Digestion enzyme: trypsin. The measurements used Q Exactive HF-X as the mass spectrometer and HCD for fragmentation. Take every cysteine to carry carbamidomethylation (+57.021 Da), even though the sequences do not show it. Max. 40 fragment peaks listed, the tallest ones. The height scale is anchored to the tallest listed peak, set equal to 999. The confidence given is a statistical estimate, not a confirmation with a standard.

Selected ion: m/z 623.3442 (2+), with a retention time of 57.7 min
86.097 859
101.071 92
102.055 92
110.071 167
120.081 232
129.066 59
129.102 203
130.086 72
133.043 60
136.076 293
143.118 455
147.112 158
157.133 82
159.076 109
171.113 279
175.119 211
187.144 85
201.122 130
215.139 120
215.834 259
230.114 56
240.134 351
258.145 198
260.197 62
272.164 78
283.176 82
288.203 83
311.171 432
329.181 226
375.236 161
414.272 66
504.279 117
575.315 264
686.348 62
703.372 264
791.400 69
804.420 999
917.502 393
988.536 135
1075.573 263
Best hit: GLSAITQAESLR
Estimated confidence: near certain
Formula: C52H92N16O19; Calculated mass: 1244.6725 Da; Mass error: +1.1 ppm; Matched intensity: 77%; Measured neutral mass: 1244.674 Da; Stretches of unproven order: G1-L2
Fragment matches: 86.097 imm L/I, 101.071 imm Q, 102.055 imm E, 143.118 a2, 159.076 internal SA, 171.113 b2, 175.119 y1, 187.144 internal IT-28, 201.122 internal LS, 215.139 internal IT, 230.114 internal TQ, 240.134 b3-18, 258.145 b3, 288.203 y2, 311.171 b4-18, 329.181 b4, 375.236 y3, 504.279 y4, 575.315 y5, 686.348 y6-17, 703.372 y6, 804.420 y7, 917.502 y8, 988.536 y9, 1075.573 y10